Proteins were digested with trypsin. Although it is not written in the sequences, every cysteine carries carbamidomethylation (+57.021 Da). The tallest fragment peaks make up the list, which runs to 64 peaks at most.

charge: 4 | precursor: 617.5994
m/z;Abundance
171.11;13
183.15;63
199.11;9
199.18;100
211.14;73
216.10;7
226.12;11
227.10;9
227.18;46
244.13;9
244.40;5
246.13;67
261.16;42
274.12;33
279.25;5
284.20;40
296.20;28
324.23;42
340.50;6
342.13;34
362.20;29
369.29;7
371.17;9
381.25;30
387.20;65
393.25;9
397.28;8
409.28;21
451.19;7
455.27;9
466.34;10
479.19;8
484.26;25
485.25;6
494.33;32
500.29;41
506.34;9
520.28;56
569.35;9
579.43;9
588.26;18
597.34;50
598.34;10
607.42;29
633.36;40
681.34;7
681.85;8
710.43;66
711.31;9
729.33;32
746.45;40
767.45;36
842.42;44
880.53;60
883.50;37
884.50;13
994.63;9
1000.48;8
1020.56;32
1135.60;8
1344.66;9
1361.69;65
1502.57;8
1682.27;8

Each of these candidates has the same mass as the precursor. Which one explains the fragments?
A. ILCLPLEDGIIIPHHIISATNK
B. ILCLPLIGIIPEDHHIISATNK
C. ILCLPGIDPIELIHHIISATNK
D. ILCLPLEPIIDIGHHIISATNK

Which one? B, ILCLPLIGIIPEDHHIISATNK. Ion types: b and y; matched: 12 for A, 16 for B, 12 for C and 12 for D.

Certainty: secure, 99%
Interpreted peaks: {"171.11": "int(IG)", "183.15": "int(LP-CO)", "199.11": "int(PE-CO)", "199.18": "a2", "211.14": "int(LP)", "216.10": "int(TN)", "227.10": "int(PE)", "227.18": "b2", "244.13": "y2-NH3", "246.13": "int(LC-CO)", "261.16": "y2", "274.12": "int(LC)", "284.20": "int(LIG)", "324.23": "int(LPL)", "342.13": "int(PED)", "362.20": "y3", "371.17": "int(CLP)", "381.25": "int(PLIG)", "387.20": "b3", "397.28": "int(LIGI)", "479.19": "int(PEDH)", "484.26": "int(LCLP)", "494.33": "int(PLIGI)", "500.29": "b4", "520.28": "y5", "569.35": "a5", "597.34": "b5", "598.34": "b5 13C", "607.42": "int(PLIGII)", "633.36": "y6", "681.34": "y12++", "681.85": "y12++ 13C", "710.43": "b6", "729.33": "int(PEDHHI)", "746.45": "y7", "880.53": "b8", "883.50": "y8", "884.50": "y8 13C", "1020.56": "y9", "1135.60": "y10", "1344.66": "y12-NH3", "1361.69": "y12"}